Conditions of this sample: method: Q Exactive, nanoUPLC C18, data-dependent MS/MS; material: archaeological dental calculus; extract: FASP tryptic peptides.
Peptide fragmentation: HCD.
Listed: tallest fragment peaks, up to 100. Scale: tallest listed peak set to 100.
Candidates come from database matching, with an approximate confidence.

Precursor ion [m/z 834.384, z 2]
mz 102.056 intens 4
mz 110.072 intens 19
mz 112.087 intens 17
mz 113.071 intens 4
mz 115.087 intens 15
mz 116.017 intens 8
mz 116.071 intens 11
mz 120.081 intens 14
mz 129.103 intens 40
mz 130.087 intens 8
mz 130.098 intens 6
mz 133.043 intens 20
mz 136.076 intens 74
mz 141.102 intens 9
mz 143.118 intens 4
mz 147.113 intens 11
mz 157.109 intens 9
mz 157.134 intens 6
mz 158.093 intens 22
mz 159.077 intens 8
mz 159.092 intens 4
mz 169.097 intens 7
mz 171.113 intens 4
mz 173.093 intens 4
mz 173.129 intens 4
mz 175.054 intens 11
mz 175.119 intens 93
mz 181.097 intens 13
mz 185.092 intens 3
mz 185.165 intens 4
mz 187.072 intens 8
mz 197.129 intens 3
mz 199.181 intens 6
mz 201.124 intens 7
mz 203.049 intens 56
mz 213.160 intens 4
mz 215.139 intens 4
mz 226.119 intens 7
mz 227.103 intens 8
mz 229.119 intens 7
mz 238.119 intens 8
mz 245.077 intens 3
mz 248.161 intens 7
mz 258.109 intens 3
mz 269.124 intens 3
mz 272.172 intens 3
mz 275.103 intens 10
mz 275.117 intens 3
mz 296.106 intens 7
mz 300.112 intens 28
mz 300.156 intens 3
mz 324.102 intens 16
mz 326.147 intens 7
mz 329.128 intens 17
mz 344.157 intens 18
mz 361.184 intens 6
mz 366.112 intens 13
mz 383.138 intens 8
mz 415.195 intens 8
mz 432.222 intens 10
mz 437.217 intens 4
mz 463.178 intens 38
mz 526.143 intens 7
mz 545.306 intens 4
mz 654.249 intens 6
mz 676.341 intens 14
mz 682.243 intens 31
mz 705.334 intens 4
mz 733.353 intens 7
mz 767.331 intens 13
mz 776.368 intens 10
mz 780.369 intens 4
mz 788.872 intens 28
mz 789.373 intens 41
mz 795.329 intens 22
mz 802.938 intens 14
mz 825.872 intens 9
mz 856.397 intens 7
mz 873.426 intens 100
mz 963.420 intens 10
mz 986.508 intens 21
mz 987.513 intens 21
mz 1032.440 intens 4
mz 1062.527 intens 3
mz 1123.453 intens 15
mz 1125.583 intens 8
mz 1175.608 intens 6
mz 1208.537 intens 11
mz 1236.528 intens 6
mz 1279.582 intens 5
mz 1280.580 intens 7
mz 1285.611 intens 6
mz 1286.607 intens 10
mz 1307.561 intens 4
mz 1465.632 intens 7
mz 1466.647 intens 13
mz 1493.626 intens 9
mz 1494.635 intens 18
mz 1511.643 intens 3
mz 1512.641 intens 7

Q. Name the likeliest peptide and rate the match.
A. (ac)-C(cam)YC(cam)RIPAC(cam)IAGER
Conf.: almost certain, 99%
Close rivals: none found

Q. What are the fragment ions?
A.
175.119 → y1 +R
361.184 → y3 +GE
432.222 → y4 +A
545.306 → y5 +I
705.334 → y6 +C(cam)
776.368 → y7 +A
873.426 → y8 +P
437.217 → y8^2+
986.508 → y9 +I
733.353 → y12^2+ +YC(cam)R
203.049 → b1 +(ac)-C(cam)
366.112 → b2 +Y
526.143 → b3 +C(cam)
682.243 → b4 +R
795.329 → b5 +I
963.420 → b7 +PA
1123.453 → b8 +C(cam)
1236.528 → b9 +I
1307.561 → b10 +A
1493.626 → b12 +GE
157.109 → y1-18
158.093 → y1-17
344.157 → y3-17
415.195 → y4-17
856.397 → y8-17
1125.583 → y10-17
1285.611 → y11-17
175.054 → a1
654.249 → a4
767.331 → a5
1208.537 → a9
1279.582 → a10
1465.632 → a12
825.872 → parent-17^2+
141.102 → int(PA-28)
159.077 → int(GE-28)
169.097 → int(PA)
187.072 → int(GE)
258.109 → int(AGE)
296.106 → int(YC(cam)-28)
324.102 → int(YC(cam))
329.128 → int(PAC(cam))
102.056 → imm E
112.087 → imm R-17
133.043 → imm C(cam)
136.076 → imm Y
987.513 → y9 isotope
1280.580 → a10 isotope
1466.647 → a12 isotope

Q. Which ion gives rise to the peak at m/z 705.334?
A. m/z 705.334 = y6; the last 6 residues (CIAGER), charge 1+.

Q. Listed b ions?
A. b1, b2, b3, b4, b5, b7, b8, b9, b10 and b12.